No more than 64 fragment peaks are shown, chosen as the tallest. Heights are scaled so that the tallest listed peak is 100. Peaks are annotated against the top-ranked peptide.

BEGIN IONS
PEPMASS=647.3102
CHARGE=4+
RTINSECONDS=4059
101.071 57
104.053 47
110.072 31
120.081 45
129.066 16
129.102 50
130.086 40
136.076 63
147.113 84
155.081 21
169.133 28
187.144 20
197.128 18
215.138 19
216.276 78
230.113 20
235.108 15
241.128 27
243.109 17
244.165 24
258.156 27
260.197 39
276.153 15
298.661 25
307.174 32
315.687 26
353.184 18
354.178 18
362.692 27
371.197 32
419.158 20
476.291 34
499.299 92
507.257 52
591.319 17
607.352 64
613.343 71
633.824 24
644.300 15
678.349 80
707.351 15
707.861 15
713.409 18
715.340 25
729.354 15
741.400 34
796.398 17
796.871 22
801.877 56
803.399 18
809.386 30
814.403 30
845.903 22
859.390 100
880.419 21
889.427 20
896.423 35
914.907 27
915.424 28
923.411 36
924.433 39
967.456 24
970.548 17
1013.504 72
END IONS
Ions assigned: 101.07 (immonium Q) | 104.05 (immonium M) | 129.10 (y1-H2O) | 130.09 (y1-NH3) | 136.08 (immonium Y) | 147.11 (y1) | 187.14 (y3++) | 235.11 (internal-YA) | 241.13 (b2-NH3) | 243.11 (internal-QN) | 258.16 (b2) | 260.20 (y2) | 298.66 (b5-NH3++) | 307.17 (b5++) | 362.69 (b6-NH3++) | 419.16 (internal-SDCL) | 476.29 (y4) | 499.30 (b4) | 591.32 (y5) | 613.34 (b5) | 678.35 (y6) | 713.41 (a6) | 741.40 (b6) | 801.88 (y14++) | 809.39 (y7) | 845.90 (b14++) | 859.39 (y15++) | 880.42 (b15-H2O++) | 889.43 (b15++) | 896.42 (y8) | 914.91 (y16-NH3++) | 923.41 (y16++) | 967.46 (y9)
Candidate peptides:
#1 TRLQNQQN(+0.98)GQRMYASMSDCLIK | very high, 99%
Modified residues: deamidation on N8
Molecular formula: C105H176N34O36S3
Matched intensity: 60%
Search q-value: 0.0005
Observed mass: 2585.212 Da
Order not fixed by the main ion series: T1-R2, L3-Q4, G9-Y13

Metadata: Organism(s): Mus musculus. The sample: strain: C57BL/10J; extract: SDS lysate, MED FASP LysC and trypsin digest. Protein cleavage by trypsin. Peptides were fragmented with HCD and the spectra were recorded on Q Exactive HF.